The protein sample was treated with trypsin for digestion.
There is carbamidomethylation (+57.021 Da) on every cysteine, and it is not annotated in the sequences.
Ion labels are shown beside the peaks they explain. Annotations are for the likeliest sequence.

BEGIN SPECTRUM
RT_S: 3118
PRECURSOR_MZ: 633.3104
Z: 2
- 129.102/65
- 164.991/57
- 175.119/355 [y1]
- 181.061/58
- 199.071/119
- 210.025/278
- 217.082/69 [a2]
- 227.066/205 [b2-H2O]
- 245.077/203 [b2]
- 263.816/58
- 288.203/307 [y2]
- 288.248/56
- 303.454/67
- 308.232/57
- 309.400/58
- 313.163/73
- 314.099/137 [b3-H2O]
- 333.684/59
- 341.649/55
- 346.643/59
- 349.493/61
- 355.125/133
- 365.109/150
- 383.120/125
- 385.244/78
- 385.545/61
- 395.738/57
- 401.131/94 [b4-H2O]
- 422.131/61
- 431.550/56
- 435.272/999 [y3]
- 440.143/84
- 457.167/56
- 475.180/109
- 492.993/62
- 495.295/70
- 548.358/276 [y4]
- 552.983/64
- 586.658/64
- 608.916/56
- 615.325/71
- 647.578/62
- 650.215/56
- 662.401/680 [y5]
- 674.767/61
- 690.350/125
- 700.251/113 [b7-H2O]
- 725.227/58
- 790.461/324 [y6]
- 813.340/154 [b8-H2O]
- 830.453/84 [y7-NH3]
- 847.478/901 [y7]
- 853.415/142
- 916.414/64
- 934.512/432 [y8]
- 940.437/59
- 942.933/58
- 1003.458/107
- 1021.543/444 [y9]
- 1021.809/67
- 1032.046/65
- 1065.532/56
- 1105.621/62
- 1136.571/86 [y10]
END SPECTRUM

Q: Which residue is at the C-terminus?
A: Arginine, written R.

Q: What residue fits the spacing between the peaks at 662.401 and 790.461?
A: Observed difference: 128.060. Matching residue: glutamine (Q). Residue mass: 128.059.

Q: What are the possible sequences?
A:
1. EDSSGQNIFLR (0.99)

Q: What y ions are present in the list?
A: y1, y2, y3, y4, y5, y6, y7, y8, y9 and y10.

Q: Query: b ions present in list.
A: b2.